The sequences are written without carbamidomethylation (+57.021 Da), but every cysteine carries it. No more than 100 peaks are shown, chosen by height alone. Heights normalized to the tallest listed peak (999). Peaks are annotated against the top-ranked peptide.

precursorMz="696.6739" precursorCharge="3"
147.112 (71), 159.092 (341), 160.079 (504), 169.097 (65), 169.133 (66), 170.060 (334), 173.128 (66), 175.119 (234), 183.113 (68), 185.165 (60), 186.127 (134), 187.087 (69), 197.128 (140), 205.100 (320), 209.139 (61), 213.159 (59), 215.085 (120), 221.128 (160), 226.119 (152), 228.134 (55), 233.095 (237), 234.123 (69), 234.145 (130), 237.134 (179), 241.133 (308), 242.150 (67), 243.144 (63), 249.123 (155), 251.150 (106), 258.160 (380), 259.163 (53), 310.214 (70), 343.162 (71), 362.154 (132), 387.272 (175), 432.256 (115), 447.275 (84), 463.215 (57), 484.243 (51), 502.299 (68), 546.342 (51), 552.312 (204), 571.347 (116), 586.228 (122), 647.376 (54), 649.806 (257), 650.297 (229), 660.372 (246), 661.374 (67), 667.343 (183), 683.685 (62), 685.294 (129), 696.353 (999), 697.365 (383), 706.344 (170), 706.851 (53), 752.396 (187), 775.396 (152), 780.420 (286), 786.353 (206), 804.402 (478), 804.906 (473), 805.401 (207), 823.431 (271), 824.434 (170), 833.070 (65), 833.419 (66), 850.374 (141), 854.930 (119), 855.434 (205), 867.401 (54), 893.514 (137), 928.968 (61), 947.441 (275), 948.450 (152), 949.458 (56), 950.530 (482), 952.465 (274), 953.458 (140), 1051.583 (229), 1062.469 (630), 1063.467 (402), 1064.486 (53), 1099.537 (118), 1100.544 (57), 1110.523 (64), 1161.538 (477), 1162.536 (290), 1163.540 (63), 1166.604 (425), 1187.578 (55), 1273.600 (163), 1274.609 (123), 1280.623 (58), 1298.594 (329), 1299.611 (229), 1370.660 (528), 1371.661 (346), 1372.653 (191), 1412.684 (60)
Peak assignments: 175.119: y1, 205.100: a2, 215.085: b2-H2O, 233.095: b2, 310.214: internal PVL, 362.154: b3-H2O, 432.256: y4, 447.275: internal PVLH, 546.342: internal PVLHV, 649.806: y12^2, 660.372: y6, 661.374: y6 isotope, 706.344: y13^2, 706.851: y13^2 isotope, 775.396: y7, 804.402: y15^2, 804.906: y15^2 isotope, 854.930: y16^2, 855.434: y16^2 isotope, 947.441: y9, 948.450: y9 isotope, 949.458: y9 2nd isotope, 1062.469: y10, 1063.467: y10 isotope, 1161.538: y11, 1162.536: y11 isotope, 1163.540: y11 2nd isotope, 1298.594: y12
Proposed peptides:
#1 MTFTPVLHVN[Deamidated]GDDVESAVR (99%)
Monoisotopic mass: 2086.9994 Da
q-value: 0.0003
Order not shown by the fragments: M1-T2, P5-V6, G11-D12, V14-E15, S16-V18

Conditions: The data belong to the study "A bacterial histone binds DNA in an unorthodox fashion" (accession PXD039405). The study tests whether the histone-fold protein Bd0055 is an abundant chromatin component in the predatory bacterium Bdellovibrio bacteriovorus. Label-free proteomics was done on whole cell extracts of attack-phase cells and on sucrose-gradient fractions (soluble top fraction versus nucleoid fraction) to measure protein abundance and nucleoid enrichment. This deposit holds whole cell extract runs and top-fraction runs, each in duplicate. Enzymatic digestion was performed using trypsin. Fragmentation = HCD.